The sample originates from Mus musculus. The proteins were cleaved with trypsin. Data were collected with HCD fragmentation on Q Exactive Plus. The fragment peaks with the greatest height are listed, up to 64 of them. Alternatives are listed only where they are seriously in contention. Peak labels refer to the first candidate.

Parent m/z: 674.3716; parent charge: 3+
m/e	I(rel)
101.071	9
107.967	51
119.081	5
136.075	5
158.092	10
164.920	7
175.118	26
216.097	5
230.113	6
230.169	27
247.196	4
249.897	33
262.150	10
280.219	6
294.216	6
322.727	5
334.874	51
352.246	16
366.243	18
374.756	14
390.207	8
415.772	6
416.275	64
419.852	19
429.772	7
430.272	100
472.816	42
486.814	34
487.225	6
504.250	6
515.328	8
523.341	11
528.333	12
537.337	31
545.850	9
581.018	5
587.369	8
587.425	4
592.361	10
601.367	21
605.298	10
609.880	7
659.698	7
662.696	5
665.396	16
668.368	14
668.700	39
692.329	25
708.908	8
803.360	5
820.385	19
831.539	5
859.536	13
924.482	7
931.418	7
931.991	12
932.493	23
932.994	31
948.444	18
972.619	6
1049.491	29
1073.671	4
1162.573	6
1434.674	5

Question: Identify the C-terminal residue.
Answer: Arginine, R.

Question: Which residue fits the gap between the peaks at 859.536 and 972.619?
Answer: The separation is 113.083, consistent with leucine or isoleucine (L/I) at residue mass 113.084.

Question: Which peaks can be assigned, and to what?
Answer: 175.118 y1 +R, 262.150 y2 +S, 390.207 y3 +Q, 504.250 y4 +N, 605.298 y5 +T, 692.329 y6 +S, 820.385 y7 +Q, 948.444 y8 +Q, 1049.491 y9 +T, 1162.573 y10 +I, 1434.674 y13 +GSQ, 587.425 b1 +[+229.1629]-K[+229.1629], 294.216 b1++, 322.727 b2++ +G, 366.243 b3++ +S, 859.536 b4 +Q, 430.272 b4++, 972.619 b5 +I, 486.814 b5++, 1073.671 b6 +T, 537.337 b6++, 601.367 b7++ +Q, 665.396 b8++ +Q, 708.908 b9++ +S, 158.092 y1-NH3, 487.225 y4-NH3, 803.360 y7-NH3, 931.418 y8-NH3, 528.333 b6-H2O++, 592.361 b7-H2O++, 831.539 a4, 668.368 parent-H2O+++, 668.700 parent-NH3+++, 216.097 int SQ, 230.113 int TQ, 101.071 Imm-Q, 230.169 tag ion

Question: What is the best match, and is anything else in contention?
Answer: [+229.1629]-K[+229.1629]GSQITQQSTNQSR (99%)

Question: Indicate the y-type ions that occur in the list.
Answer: y1, y2, y3, y4, y5, y6, y7, y8, y9, y10 and y13.

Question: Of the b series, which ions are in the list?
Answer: b1, b2, b3, b4, b5, b6, b7, b8 and b9.

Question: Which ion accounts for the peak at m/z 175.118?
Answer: Ion y1 is the peak at m/z 175.118: the last residue (R), charge 1+.

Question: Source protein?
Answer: Cyclin-dependent kinase 9 (Cdk9, Q99J95), residues 345 to 358.